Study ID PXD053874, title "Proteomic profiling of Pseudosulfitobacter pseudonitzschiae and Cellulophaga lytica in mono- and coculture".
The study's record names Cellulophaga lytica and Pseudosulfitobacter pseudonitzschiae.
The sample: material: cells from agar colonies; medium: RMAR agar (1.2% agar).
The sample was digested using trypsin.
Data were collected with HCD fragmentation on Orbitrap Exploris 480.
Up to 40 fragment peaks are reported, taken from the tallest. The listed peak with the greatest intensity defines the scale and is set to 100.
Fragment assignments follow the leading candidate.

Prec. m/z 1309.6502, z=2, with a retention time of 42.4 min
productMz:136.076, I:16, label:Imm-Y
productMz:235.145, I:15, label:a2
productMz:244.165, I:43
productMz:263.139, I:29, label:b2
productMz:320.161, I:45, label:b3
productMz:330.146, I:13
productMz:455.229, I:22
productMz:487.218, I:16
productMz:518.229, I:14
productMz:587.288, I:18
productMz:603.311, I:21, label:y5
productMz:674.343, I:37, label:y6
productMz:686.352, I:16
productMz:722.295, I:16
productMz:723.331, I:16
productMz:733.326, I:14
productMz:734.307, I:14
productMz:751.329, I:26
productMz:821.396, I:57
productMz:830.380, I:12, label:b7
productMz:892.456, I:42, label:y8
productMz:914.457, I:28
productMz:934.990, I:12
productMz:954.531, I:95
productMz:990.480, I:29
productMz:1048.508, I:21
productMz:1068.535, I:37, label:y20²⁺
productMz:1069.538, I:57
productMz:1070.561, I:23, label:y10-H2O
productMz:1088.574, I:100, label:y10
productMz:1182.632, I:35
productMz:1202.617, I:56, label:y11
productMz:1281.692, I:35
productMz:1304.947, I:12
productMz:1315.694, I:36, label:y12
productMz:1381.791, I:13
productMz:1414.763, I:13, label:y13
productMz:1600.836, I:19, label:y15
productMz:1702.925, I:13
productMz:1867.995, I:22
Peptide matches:
#1 VYGYPSYSTGEVINPVAFANDINK	0.99
Elemental formula: C120H176N28O38; Calculated mass: 2617.2700 Da; Precursor mass error: +6.0 ppm; Intensity explained: 43%; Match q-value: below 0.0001; Organism: Cellulophaga lytica; Order not fixed by the main ion series: V1-Y2, P5-Y7, S8-T9, G10-E11, P15-V16, A17-F18, N20-K24